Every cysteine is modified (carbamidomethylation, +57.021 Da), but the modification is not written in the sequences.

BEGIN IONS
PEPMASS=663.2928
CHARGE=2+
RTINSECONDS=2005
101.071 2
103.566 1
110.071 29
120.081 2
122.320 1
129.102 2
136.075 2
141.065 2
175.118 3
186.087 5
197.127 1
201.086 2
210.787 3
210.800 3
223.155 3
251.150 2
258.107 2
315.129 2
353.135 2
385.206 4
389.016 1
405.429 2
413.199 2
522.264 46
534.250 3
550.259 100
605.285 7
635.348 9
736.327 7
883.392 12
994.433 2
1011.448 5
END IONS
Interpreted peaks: 101.071 -> immonium Q, 120.081 -> immonium F, 175.118 -> y1+, 186.087 -> b3+, 315.129 -> b4+, 534.250 -> y4+, 605.285 -> y5+, 736.327 -> y6+, 883.392 -> y7+, 994.433 -> y8-NH3+, 1011.448 -> y8+
Match: GGAEQFMAETER
Assignment confidence: 99%
Measured neutral mass: 1324.571 Da | Order not shown by the fragments: G1-A3, E9-E11

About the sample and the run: The biological source of the sample is Actinia fragacea. Conditions of this sample: extract: SDT buffer protein extract, trypsin digest. Protease used: trypsin. Acquisition was done on Q Exactive HF.